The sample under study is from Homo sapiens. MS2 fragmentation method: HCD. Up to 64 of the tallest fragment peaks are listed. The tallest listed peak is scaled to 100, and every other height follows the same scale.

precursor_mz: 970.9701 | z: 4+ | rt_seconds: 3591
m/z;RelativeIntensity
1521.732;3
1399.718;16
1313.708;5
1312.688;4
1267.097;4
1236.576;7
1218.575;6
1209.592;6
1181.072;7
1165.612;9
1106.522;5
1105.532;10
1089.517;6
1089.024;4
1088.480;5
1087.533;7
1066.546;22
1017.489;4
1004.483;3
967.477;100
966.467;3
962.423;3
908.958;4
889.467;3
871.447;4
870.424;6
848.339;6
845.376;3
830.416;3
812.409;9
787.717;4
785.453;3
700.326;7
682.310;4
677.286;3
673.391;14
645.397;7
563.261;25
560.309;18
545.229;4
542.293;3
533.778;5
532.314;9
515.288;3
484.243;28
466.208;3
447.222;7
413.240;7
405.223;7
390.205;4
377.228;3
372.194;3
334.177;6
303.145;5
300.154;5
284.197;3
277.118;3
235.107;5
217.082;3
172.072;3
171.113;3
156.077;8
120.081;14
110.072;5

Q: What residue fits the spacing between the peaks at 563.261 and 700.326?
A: The spacing comes out at 137.065. That corresponds to histidine (H), residue mass 137.059.

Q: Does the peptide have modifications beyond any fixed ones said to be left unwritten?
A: No, none.

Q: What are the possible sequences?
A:
1. LGIEFISEDTMLNGPSGSTDFGNVSFVVPGIHPYFH - secure, 99%

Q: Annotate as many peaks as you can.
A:
- 967.477: y8
- 484.243: y8++
- 563.261: y4
- 1066.546: y9
- 560.309: b5
- 1399.718: y12
- 120.081: imm F
- 673.391: b6
- 1105.532: b10
- 532.314: a5
- 1165.612: y10
- 156.077: y1
- 700.326: y5
- 447.222: internal GIEF
- 1087.533: b10-H2O
- 1181.072: y22++
- 405.223: internal PGIH
- 645.397: a6
- 1236.576: b11
- 413.240: b4
- 1089.517: y20++ isotope
- 334.177: internal VSF
- 1218.575: b11-H2O
- 870.424: y7
- 1209.592: y23++
- 303.145: y2
- 235.107: internal SF
- 300.154: internal GIE
- 110.072: imm H
- 533.778: y9++
- 1312.688: y11
- 871.447: b8-H2O
- 1089.024: y20++
- 908.958: y16++
- 390.205: internal IEF
- 787.717: y22+++
- 284.197: b3
- 542.293: b5-H2O
- 889.467: b8
- 1004.483: b9
- 466.208: y3
- 277.118: internal EF
- 217.082: internal SE
- 372.194: internal IEF-H2O
- 171.113: b2
- 172.072: internal NG
- 966.467: y17++

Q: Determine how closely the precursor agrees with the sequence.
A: The m/z should be 970.9686 in theory, so the error is +1.5 ppm.

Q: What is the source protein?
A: Xaa-Arg dipeptidase (PM20D2, Q8IYS1), residues 334 to 369.

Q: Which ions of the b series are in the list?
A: b2, b3, b4, b5, b6, b8, b9, b10 and b11.

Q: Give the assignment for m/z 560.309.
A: The peak at m/z 560.309 is b5: the first 5 residues (LGIEF), charge 1+.